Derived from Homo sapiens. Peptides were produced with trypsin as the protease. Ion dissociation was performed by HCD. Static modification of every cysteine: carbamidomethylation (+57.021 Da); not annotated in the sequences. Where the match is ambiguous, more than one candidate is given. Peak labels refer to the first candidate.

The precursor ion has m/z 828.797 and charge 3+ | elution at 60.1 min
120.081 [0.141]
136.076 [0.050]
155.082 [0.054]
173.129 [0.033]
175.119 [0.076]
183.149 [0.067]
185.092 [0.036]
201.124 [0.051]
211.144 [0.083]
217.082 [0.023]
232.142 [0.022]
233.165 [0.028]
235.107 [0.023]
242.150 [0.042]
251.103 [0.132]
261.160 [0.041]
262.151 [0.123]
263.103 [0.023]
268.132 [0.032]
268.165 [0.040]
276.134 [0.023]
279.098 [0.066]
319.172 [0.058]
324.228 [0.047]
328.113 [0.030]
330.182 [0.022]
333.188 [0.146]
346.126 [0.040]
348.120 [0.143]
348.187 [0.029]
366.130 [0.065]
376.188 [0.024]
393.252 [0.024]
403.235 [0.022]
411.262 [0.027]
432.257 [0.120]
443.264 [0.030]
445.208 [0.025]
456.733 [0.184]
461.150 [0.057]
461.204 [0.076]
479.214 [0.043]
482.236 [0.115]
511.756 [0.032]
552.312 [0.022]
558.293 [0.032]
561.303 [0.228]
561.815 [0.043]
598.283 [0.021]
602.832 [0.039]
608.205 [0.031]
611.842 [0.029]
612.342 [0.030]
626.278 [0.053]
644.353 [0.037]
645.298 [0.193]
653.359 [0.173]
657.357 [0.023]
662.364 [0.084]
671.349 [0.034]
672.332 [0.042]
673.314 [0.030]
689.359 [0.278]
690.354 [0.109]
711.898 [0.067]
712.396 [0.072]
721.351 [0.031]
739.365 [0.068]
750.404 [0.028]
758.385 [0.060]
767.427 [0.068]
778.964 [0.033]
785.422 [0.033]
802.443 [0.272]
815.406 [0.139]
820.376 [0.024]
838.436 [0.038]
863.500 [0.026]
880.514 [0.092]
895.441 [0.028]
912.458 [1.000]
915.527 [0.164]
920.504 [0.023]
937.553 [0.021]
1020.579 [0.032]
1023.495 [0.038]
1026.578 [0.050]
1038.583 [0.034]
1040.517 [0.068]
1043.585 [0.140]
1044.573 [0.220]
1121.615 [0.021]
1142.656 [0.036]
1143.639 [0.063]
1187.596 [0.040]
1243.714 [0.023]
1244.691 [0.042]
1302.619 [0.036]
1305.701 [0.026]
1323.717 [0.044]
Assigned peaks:
175.119 y1+ +R
262.151 y2+ +S
333.188 y3+ +A
432.257 y4+ +V
561.303 y5+ +E
689.359 y6+ +Q
802.443 y7+ +L
915.527 y8+ +L
1043.585 y9+ +Q
1142.656 y10+ +V
211.144 b2+ +PL
324.228 b3+ +L
411.262 b4+ +S
767.427 b7+ +LEN
880.514 b8+ +L
1038.583 b10+ +GT
671.349 y6-H2O+
672.332 y6-NH3+
785.422 y7-NH3+
393.252 b4-H2O+
750.404 b7-NH3+
920.504 b9-NH3+
1020.579 b10-H2O+
1121.615 b11-H2O+
1323.717 b13-H2O+
183.149 a2+
Likeliest peptide: PLLSLENLGTTTTVQLLQEVASR picked at isotope +1
Certainty: 0.85
Other candidates: another sequence or form, probability 0.15
PTMs: none
Taxon: Homo sapiens
Measured neutral mass: 2483.369 Da (M+1 peak)
Order not fixed by the main ion series: P1-L2, L5-N7, G9-T10
Likely interfering peptide: DYSLFLVDTEDFQPGLYYSGR/3 at m/z 829.06, with y2+ 232.142, b2+ 279.098, y3+ 319.172, b3+ 366.130, b4+ 479.214, y4+ 482.236, b5+ 626.278, y5+ 645.298, b6+ 739.365, y6+ 758.385, y7+ 815.406, b7+ 838.436, y8+ 912.458, y9+ 1040.517, y11+ 1302.619